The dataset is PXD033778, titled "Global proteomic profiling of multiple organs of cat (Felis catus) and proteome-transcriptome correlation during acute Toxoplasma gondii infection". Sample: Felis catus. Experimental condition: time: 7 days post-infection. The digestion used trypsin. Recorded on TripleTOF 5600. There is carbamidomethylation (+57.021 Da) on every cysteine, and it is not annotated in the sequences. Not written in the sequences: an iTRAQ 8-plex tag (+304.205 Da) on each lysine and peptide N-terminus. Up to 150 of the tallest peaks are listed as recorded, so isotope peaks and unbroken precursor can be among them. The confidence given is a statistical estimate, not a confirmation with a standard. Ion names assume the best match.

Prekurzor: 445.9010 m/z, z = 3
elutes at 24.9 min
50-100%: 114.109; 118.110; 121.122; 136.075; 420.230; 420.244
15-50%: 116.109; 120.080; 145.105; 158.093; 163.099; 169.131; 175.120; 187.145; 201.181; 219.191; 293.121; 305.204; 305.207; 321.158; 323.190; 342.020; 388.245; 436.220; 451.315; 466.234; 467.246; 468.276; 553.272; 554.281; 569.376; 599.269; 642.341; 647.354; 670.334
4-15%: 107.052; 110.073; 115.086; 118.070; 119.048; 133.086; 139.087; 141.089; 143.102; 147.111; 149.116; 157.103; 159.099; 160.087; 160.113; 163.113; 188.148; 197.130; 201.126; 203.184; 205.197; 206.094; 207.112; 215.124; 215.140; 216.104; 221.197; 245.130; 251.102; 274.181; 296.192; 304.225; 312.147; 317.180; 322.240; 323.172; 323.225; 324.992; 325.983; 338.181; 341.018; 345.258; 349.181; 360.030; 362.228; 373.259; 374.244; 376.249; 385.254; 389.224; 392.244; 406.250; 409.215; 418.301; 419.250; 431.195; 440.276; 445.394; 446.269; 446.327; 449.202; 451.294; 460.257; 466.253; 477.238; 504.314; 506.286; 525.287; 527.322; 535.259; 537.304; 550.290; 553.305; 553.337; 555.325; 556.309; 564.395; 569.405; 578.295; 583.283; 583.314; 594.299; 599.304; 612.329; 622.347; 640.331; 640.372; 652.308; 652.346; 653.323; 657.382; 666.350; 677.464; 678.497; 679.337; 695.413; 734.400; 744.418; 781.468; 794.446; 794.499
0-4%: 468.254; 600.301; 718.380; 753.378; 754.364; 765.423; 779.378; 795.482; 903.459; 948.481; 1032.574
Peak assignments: y1 +R = 175.120, y2 +Y = 338.181, y3 +A = 409.215, y4 +G = 466.234, y5 +S = 553.272, y6 +L = 666.350, y7 +S = 753.378, b1 +D = 420.244, b2 +Y = 583.314, b3 +S = 670.334, y1-NH3 = 158.093, y2-NH3 = 321.158, y5-H2O = 535.259, a1 = 392.244, a3 = 642.341, Imm-Y = 136.075, reporter ion = 114.109, reporter ion = 116.109, reporter ion = 118.110, reporter ion = 121.122
Top candidate: DYSLSGAYR
Estimated confidence: 99%
Modifications: only the fixed ones
Theoretical neutral mass: 1334.6773 Da
Precursor mass error: +2.9 ppm
Intensity explained: 30%
Cleavages seen: 8 of 8
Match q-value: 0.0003
Protein's organism: Felis catus
Precursor neutral mass: 1334.681 Da